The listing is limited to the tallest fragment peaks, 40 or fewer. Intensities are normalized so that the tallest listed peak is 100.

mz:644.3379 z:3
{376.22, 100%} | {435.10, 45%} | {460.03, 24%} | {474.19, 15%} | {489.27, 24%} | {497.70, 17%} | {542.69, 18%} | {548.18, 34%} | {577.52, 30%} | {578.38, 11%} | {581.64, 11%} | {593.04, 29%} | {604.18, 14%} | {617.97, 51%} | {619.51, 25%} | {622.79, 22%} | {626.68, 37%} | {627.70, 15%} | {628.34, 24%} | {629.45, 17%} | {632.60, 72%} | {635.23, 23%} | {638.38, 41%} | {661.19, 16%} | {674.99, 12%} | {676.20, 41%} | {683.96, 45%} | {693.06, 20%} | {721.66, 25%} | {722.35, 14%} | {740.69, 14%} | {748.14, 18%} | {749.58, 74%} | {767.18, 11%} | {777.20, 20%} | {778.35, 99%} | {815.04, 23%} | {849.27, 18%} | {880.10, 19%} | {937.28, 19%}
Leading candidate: (tmt)-SIFVTC(cam)GDW(diox)DLK(tmt) (prob. 0.85)
Chemical formula: C81[13C]8H137N17[15N]2O26S
Precursor error: +0.3 ppm
Bonds covered: 5 of 11
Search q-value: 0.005
Source protein: ERI1 exoribonuclease 3 (Eri3, Q8C460)
Location: 240-251
Measured neutral mass: 1929.992 Da
Order not shown by the fragments: S1-V4, C6-W9
Fragment assignments: 376.22: y1, 489.27: y2, 604.18: y3, 577.52: y7 2+, 628.34: y8 2+, 676.20: b4, 777.20: b5, 721.66: b10 2+, 778.35: b11 2+, 497.70: y6 2+ or b7 2+, 937.28: y5 or b6, 638.38: precursor-H2O 3+

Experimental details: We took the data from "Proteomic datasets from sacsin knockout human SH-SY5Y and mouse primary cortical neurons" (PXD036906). The biological source of the sample is Mus musculus. Digestion: trypsin. The experiment used CID for fragmentation. MS2 resolution: low (0.5 m/z tolerance).